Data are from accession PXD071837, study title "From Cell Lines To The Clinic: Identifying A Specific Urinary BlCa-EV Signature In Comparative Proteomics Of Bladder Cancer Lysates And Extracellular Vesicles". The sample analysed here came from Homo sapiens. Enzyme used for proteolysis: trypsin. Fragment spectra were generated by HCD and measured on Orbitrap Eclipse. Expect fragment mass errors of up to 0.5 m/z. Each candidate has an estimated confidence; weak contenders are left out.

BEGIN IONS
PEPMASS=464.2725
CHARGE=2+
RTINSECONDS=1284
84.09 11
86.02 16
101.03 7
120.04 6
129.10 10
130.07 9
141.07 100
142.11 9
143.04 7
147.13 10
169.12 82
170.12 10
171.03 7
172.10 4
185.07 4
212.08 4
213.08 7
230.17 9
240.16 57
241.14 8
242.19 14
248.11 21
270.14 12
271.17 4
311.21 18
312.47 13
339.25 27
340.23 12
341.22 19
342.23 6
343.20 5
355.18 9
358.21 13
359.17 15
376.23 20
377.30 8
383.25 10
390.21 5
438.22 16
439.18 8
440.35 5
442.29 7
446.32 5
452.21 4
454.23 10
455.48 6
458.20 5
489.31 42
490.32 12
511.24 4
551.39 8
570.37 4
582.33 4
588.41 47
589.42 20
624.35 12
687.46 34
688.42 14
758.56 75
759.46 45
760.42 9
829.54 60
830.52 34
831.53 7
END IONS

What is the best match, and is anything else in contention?
1. LQPRGAGTK: 98%

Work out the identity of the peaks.
129.10 is y1-H2O, 147.13 is y1, 230.17 is y2-H2O, 242.19 is b2, 248.11 is y2, 311.21 is a3, 312.47 is b6++, 339.25 is b3, 358.21 is y4-H2O, 376.23 is y4, 455.48 is p-H2O++, 589.42 is y6

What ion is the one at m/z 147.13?
That peak, m/z 147.13, is y1: the last residue (K), charge 1+.

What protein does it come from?
Membrane progestin receptor epsilon (PAQR9, Q6ZVX9), residues 5 to 13.

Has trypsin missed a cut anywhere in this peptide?
The number of missed sites is 1: after R4.

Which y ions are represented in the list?
y1, y2, y4 and y6.